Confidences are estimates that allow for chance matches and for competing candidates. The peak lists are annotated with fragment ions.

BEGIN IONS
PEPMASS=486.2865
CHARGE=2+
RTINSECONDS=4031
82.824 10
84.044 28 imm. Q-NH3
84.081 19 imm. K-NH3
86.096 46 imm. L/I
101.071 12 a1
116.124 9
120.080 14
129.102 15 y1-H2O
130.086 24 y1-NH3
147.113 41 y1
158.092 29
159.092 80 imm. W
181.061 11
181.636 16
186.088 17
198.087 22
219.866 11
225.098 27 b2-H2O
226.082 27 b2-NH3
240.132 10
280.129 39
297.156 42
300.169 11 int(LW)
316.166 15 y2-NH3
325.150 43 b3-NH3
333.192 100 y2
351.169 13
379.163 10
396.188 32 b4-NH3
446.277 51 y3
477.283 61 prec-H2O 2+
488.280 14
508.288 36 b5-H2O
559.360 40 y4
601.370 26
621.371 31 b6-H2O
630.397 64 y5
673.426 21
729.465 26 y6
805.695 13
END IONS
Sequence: QNVALLWK
Assignment confidence: almost certain, 99%
Elemental formula: C46H74N12O11
Monoisotopic mass: 970.5600 Da
Bonds covered: 6 of 7
Measured neutral mass: 970.558 Da

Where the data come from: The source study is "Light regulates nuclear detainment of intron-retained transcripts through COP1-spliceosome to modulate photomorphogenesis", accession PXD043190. The biological material was derived from Arabidopsis thaliana. Sample details: genotype: DCS3 overexpression (HA tag); treatment: immunoprecipitation bait DCS3 (HA tag). The peptides result from digestion with trypsin. Spectra were acquired by HCD fragmentation; the instrument was Orbitrap Fusion.